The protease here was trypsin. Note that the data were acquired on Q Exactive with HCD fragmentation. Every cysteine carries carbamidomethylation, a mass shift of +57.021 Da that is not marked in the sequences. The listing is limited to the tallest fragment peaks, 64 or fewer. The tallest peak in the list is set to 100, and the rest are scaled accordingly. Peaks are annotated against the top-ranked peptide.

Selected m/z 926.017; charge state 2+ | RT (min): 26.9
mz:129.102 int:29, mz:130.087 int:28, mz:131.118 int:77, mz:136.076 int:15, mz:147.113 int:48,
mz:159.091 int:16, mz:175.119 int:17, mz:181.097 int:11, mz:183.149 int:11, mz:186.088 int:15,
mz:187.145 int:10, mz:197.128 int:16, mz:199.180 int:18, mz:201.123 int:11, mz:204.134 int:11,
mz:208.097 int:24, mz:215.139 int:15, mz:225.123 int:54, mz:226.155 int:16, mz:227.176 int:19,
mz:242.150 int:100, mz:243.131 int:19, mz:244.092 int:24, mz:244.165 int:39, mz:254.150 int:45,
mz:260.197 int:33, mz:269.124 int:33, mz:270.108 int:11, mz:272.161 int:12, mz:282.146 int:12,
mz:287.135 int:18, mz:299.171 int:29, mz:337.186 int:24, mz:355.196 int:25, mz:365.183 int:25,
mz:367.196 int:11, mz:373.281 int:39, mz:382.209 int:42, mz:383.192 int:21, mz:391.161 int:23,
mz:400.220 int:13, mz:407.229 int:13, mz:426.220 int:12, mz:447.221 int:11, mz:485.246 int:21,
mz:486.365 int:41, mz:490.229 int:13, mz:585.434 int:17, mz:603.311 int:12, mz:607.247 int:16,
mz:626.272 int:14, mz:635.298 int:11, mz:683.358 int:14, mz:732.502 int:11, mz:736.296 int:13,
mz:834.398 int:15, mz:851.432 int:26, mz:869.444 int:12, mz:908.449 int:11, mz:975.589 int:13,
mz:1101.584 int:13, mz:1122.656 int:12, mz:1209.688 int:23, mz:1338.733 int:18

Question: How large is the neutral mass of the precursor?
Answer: With 1.00728 as the proton mass, (m/z − 1.00728) × 2 = 1850.019 Da.

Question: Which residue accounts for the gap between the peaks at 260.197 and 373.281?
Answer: They sit 113.084 apart, and that matches leucine or isoleucine (L/I) (residue mass 113.084).

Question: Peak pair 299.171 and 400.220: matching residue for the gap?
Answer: The separation is 101.049, consistent with threonine (T) at residue mass 101.048.

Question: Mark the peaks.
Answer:
129.102: y1-H2O+
130.087: y1-NH3+
147.113: y1+
225.123: b2-NH3+
242.150: b2+
254.150: internal-GTI-H2O
260.197: y2+
269.124: internal-QGT-H2O
272.161: internal-GTI
282.146: b3-NH3+
287.135: internal-QGT
299.171: b3+
373.281: y3+
382.209: b4-H2O+
383.192: b4-NH3+
391.161: internal-FDQ
400.220: b4+
486.365: y4+
490.229: internal-DQFV
585.434: y5+
732.502: y6+
975.589: y8+
1122.656: y9+
1209.688: y10+
1338.733: y11+

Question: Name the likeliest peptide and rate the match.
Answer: LQGTIESFDQFVILLK [0.99]